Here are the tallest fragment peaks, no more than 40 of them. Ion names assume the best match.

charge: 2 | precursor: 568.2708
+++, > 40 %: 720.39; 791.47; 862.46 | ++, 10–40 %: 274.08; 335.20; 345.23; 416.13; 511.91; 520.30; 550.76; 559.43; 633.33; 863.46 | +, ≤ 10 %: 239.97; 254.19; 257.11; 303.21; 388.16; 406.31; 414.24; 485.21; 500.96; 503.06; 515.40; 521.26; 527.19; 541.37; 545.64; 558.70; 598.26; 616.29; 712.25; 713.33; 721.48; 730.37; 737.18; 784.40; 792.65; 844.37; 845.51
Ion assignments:
mz,ion
335.20,y2 +C[Carbamidomethyl]R
406.31,y3 +A
520.30,y4 +N
633.33,y5 +L
720.39,y6 +S
791.47,y7 +A
862.46,y8 +A
511.91,y9²⁺ +C[Carbamidomethyl]
274.08,b2 +LC[Carbamidomethyl]
345.23,b3 +A
416.13,b4 +A
730.37,b7 +SLN
844.37,y8-H2O
485.21,b5-H2O
598.26,b6-H2O
713.33,b7-NH3
784.40,b8-NH3
559.43,prec-H2O²⁺
521.26,y4+i
721.48,y6+i
792.65,y7+i
863.46,y8+i
Best match: LC[Carbamidomethyl]AASLNAC[Carbamidomethyl]R
Est. probability: 99%
PTMs: carbamidomethylation on C2 and carbamidomethylation on C9
Formula: C44H78N16O15S2
Intensity explained: 81%
Cleavages seen: 8 of 9
From protein: Acetyl-CoA carboxylase 2 (ACC2, B9FK36)
Position in protein: 875-884
Organism: Oryza sativa
Measured neutral mass: 1134.527 Da

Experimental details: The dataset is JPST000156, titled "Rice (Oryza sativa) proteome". The sample comes from Oryza sativa. The sample: material: undifferentiated cultured cells; extract: tryptic digest. Protease used: trypsin. For these measurements the instrument was LTQ Orbitrap. Expect fragment mass errors of up to 0.5 m/z.